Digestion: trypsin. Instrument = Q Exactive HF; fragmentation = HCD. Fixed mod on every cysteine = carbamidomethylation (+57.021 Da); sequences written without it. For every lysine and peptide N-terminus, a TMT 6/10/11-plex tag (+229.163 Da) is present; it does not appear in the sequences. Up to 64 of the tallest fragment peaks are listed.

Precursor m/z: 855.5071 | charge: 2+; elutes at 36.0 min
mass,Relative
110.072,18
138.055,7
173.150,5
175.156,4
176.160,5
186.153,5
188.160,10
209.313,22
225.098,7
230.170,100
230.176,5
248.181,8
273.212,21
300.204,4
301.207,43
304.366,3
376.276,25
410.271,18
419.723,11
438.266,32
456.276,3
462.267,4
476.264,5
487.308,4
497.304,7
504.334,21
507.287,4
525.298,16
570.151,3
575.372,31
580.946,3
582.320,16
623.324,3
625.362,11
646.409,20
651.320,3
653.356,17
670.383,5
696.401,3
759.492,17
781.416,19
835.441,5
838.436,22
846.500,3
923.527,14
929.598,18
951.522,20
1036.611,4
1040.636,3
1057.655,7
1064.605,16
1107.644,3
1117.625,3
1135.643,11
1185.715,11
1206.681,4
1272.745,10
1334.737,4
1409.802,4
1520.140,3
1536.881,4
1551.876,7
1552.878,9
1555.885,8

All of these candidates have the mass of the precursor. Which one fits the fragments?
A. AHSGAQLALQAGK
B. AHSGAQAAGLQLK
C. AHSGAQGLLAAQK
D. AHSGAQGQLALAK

AHSGAQGLLAAQK (C).

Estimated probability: 0.99
Assignments: 110.07 [imm. H] | 225.10 [internal HS] | 230.17 [tag ion] | 273.21 [a1] | 301.21 [b1] | 376.28 [y1] | 410.27 [a2] | 419.72 [b7++] | 438.27 [b2] | 476.26 [b8++] | 487.31 [y2-NH3] | 497.30 [a3] | 504.33 [y2] | 507.29 [b3-H2O] | 525.30 [b3] | 575.37 [y3] | 582.32 [b4] | 625.36 [a5] | 646.41 [y4] | 653.36 [b5] | 696.40 [y12-H2O++] | 759.49 [y5] | 781.42 [b6] | 838.44 [b7] | 846.50 [precursor-H2O++] | 923.53 [a8] | 929.60 [y7] | 951.52 [b8] | 1036.61 [a9] | 1040.64 [y8-NH3] | 1057.66 [y8] | 1064.61 [b9] | 1107.64 [a10] | 1117.63 [b10-H2O] | 1135.64 [b10] | 1185.72 [y10] | 1206.68 [b11] | 1272.75 [y11] | 1334.74 [b12] | 1409.80 [y12]